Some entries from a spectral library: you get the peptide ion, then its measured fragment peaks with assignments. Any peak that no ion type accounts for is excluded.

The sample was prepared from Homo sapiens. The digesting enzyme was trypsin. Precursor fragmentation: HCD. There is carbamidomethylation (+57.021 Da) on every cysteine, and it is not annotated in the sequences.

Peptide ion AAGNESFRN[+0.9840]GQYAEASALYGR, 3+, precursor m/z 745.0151
#1 158.092; 8 = y1-NH3
#2 159.076; 7 = int. AS
#3 172.072; 10 = int. GN
#4 173.092; 7 = int. AE-CO
#5 175.119; 34 = y1
#6 200.104; 11 = b3
#7 201.087; 17 = int. AE
#8 207.114; 10 = int. SF-CO
#9 212.104; 6 = int. ASA-H2O
#10 216.098; 7 = int. NE-CO
#11 230.115; 18 = int. ASA
#12 232.141; 17 = y2
#13 235.108; 13 = int. SF
#14 243.109; 7 = int. AGN
#15 244.093; 11 = int. NE
#16 301.114; 14 = int. GNE
#17 314.145; 7 = b4
#18 364.151; 4 = int. ESF
#19 378.178; 8 = y3-NH3
#20 395.205; 32 = y3
#21 426.164; 7 = b5-NH3
#22 443.191; 7 = b5
#23 506.239; 12 = int. SFRN[+0.9840]
#24 508.289; 35 = y4
#25 579.327; 42 = y5
#26 666.358; 94 = y6
#27 737.395; 100 = y7
#28 833.395; 14 = b8
#29 848.420; 10 = y8-H2O
#30 852.413; 7 = y15 2+
#31 866.438; 92 = y8
#32 895.927; 13 = y16 2+
#33 937.474; 53 = y9
#34 948.416; 11 = b9
#35 960.451; 9 = y17 2+
#36 1001.450; 11 = b19 2+
#37 1045.989; 19 = y19 2+
#38 1100.539; 22 = y10
#39 1116.470; 11 = b11-NH3
#40 1133.500; 31 = b11
#41 1285.625; 22 = y12
P(correct): 99%

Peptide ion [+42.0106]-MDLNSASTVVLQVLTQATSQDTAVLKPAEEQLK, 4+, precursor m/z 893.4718
#1 260.196; 7 = y2
#2 270.144; 11 = int. STV-H2O
#3 273.119; 5 = int. NSA
#4 288.154; 7 = int. STV
#5 289.086; 60 = b2
#6 298.140; 7 = int. PAE
#7 301.150; 7 = int. TQA
#8 315.168; 5 = int. LNS
#9 341.219; 19 = int. VLQ
#10 343.160; 20 = int. DLN
#11 374.175; 28 = a3
#12 388.255; 6 = y3
#13 402.169; 47 = b3
#14 454.302; 4 = int. LQVL
#15 516.211; 12 = b4
#16 517.298; 10 = y4
#17 585.232; 21 = b5-H2O
#18 603.245; 22 = b5
#19 646.335; 5 = y5
#20 656.268; 23 = b6-H2O
#21 668.323; 5 = int. PAEEQL
#22 674.280; 7 = b6
#23 796.417; 8 = y7-H2O
#24 797.406; 4 = y7-NH3
#25 814.431; 100 = y7
#26 828.950; 10 = y15 2+
#27 829.445; 11 = y15 2+ isotope
#28 844.349; 5 = b8-H2O
#29 879.464; 25 = y16 2+
#30 914.986; 26 = y17 2+
#31 942.528; 32 = y8
#32 943.405; 10 = b9-H2O
#33 970.505; 12 = y18-NH3 2+
#34 979.022; 10 = y18 2+
#35 1021.029; 6 = y19-NH3 2+
#36 1029.540; 36 = y19 2+
#37 1042.492; 8 = b10-H2O
#38 1043.487; 11 = b10-NH3
#39 1055.614; 31 = y9
#40 1060.501; 7 = b10
#41 1077.074; 6 = y20-H2O 2+
#42 1077.578; 9 = y20-NH3 2+
#43 1086.091; 23 = y20 2+
#44 1135.623; 12 = y21 2+
#45 1154.681; 16 = y10
#46 1191.143; 7 = y22-NH3 2+
#47 1199.657; 8 = y22 2+
#48 1225.709; 14 = y11
#49 1256.200; 7 = y23 2+
#50 1256.692; 13 = y23 2+ isotope
#51 1305.702; 6 = y24 2+
#52 1306.215; 11 = y24 2+ isotope
#53 1326.762; 14 = y12
#54 1441.791; 9 = y13
#55 1656.886; 7 = y15
#56 1757.938; 6 = y16
P(correct): 99%

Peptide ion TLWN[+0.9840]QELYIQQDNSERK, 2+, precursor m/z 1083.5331
#1 129.102; 10 = y1-H2O
#2 136.076; 4 = immonium Y
#3 159.092; 65 = immonium W
#4 187.144; 36 = a2
#5 215.138; 18 = b2
#6 258.107; 11 = int. QE
#7 300.170; 9 = int. LW
#8 302.112; 5 = int. WN[+0.9840]
#9 303.213; 20 = y2
#10 371.192; 10 = int. QEL
#11 372.150; 5 = int. QQD
#12 373.134; 5 = int. N[+0.9840]QE
#13 401.217; 13 = b3
#14 430.170; 10 = int. WN[+0.9840]Q
#15 485.232; 4 = int. IQQD
#16 516.244; 11 = b4
#17 519.288; 14 = y4
#18 533.274; 4 = int. YIQQ
#19 559.215; 7 = int. WN[+0.9840]QE
#20 633.332; 47 = y5
#21 644.309; 8 = b5
#22 755.333; 21 = b6-H2O
#23 773.350; 20 = b6
#24 817.396; 18 = y13-NH3 2+
#25 825.907; 17 = y13 2+
#26 858.394; 11 = y7-H2O
#27 868.416; 14 = b7-H2O
#28 869.406; 8 = b7-NH3
#29 883.421; 25 = y14 2+
#30 886.433; 16 = b7
#31 967.452; 9 = y15-H2O 2+
#32 967.957; 14 = y15-NH3 2+
#33 976.462; 55 = y15 2+
#34 986.464; 16 = y8-H2O
#35 987.452; 25 = y8-NH3
#36 1004.474; 100 = y8
#37 1049.483; 14 = b8
#38 1074.523; 52 = precursor-H2O 2+
#39 1100.532; 9 = y9-NH3
#40 1117.559; 80 = y9
#41 1144.578; 21 = b9-H2O
#42 1162.568; 4 = b9
#43 1263.605; 12 = y10-NH3
#44 1280.619; 91 = y10
#45 1376.672; 12 = y11-NH3
#46 1393.709; 48 = y11
#47 1505.719; 10 = y12-NH3
#48 1522.731; 49 = y12
#49 1633.772; 4 = y13-NH3
#50 1650.803; 12 = y13
#51 1765.833; 14 = y14
P(correct): 90%